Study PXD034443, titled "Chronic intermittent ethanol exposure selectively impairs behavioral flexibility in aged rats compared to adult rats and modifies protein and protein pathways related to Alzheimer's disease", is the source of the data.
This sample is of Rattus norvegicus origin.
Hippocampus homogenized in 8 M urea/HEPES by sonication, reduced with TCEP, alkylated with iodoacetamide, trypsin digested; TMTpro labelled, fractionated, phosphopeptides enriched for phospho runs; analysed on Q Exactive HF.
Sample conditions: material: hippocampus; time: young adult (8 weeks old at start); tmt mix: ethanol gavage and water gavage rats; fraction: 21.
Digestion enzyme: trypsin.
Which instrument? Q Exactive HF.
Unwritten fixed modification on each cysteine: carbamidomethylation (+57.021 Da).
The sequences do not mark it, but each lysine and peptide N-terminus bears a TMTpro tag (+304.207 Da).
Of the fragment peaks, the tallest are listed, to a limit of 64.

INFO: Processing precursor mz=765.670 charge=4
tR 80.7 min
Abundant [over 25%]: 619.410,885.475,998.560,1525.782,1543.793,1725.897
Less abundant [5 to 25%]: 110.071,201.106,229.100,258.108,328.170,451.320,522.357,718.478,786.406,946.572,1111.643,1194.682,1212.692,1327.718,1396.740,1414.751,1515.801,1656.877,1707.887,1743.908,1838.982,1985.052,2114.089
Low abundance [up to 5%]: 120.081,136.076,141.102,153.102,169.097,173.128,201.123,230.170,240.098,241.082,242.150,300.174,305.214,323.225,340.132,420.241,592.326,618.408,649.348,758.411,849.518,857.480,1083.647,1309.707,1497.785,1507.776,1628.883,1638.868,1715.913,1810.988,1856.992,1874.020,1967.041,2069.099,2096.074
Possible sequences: {"DATGHVLLTDSELSLQEPMVPAK": "confident"}
Molecular formula: C122[13C]14H225N29[15N]4O43S
Intensity explained: 94%
Taxon: Rattus norvegicus
Stretches of unproven order: A2-T3
Interpreted peaks: 110.07 -> immonium H, 141.10 -> internal-PA-CO, 169.10 -> internal-PA, 173.13 -> internal-LS-CO, 201.11 -> internal-PM-CO, 201.12 -> internal-LS, 229.10 -> internal-PM, 240.10 -> internal-QE-H2O, 242.15 -> internal-LQ, 258.11 -> internal-QE, 305.21 -> tag ion, 328.17 -> internal-PMV, 420.24 -> b_1, 451.32 -> y_1, 522.36 -> y_2, 592.33 -> b_3, 619.41 -> y_3, 649.35 -> b_4, 718.48 -> y_4, 758.41 -> a_5, 786.41 -> b_5, 849.52 -> y_5, 857.48 -> a_6, 885.48 -> b_6, 946.57 -> y_6, 998.56 -> b_7, 1083.65 -> a_8, 1111.64 -> b_8, 1194.68 -> b_9-H2O, 1212.69 -> b_9, 1309.71 -> b_10-H2O, 1327.72 -> b_10, 1396.74 -> b_11-H2O, 1414.75 -> b_11, 1515.80 -> a_12, 1525.78 -> b_12-H2O, 1543.79 -> b_12, 1628.88 -> y_12-NH3, 1638.87 -> b_13-H2O, 1656.88 -> b_13, 1715.91 -> y_13-NH3, 1725.90 -> b_14-H2O, 1743.91 -> b_14, 1838.98 -> b_15-H2O, 1856.99 -> b_15, 1967.04 -> b_16-H2O, 1985.05 -> b_16, 2096.07 -> b_17-H2O, 2114.09 -> b_17